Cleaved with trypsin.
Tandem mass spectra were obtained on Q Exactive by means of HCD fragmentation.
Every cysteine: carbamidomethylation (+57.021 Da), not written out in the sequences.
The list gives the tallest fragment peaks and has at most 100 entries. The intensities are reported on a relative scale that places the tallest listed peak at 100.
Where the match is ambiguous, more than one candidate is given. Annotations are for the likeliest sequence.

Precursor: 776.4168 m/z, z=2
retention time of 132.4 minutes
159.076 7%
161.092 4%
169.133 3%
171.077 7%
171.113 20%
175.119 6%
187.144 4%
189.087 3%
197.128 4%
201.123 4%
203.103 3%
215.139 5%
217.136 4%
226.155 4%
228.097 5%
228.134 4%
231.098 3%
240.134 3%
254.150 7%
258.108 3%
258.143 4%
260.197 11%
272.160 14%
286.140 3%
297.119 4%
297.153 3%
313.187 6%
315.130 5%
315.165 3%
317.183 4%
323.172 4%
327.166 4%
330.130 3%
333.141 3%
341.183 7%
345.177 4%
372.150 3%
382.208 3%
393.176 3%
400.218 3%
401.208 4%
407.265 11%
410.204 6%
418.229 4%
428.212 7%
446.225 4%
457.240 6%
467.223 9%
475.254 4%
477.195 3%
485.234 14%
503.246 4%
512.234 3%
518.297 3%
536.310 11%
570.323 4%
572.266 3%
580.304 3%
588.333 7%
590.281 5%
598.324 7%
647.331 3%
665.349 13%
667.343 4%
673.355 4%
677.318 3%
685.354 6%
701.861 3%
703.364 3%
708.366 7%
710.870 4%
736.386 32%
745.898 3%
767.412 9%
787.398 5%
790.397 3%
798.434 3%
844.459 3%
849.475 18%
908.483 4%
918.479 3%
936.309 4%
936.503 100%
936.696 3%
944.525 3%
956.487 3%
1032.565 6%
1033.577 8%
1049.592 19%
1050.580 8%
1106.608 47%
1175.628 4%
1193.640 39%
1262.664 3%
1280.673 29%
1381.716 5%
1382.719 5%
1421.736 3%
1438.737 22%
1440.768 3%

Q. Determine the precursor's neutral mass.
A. 1550.819 Da, the result of (m/z minus 1.00728) times 2.

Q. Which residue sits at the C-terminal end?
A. Lysine (K).

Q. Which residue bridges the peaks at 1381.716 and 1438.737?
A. The observed gap, 57.021, agrees with the residue mass of glycine (G), 57.021.

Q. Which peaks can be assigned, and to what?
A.
- y2, 260.197
- y3, 407.265
- y4, 536.310
- y5, 665.349
- y6, 736.386
- y7, 849.475
- y8, 936.503
- y9, 1049.592
- y10, 1106.608
- y11, 1193.640
- y12, 1280.673
- y13, 1381.716
- y14, 1438.737
- b2, 171.113
- b3, 272.160
- b5, 446.225
- b6, 503.246
- b8, 703.364
- y4-H2O, 518.297
- y9-NH3, 1032.565
- y11-H2O, 1175.628
- y12-H2O, 1262.664
- y14-H2O²⁺, 710.870
- b3-H2O, 254.150
- b4-H2O, 341.183
- b5-H2O, 428.212
- b6-H2O, 485.234
- b7-H2O, 598.324
- b8-H2O, 685.354
- b9-H2O, 798.434
- a5, 418.229
- a6, 475.254
- prec-H2O²⁺, 767.412
- internal GT, 159.076
- internal TS-CO, 161.092
- internal TS-H2O, 171.077
- internal TS, 189.087
- internal IS, 201.123
- internal SGI-H2O, 240.134
- internal SGI, 258.143
- internal AEE, 330.130
- internal GTSS, 333.141
- internal SSGI, 345.177
- internal AEEF, 477.195
- y9-NH3+i, 1033.577
- y13+i, 1382.719

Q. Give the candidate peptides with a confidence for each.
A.
* IGTSSGISIAEEFLK [99%]

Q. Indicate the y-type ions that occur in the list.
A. y2, y3, y4, y5, y6, y7, y8, y9, y10, y11, y12, y13 and y14.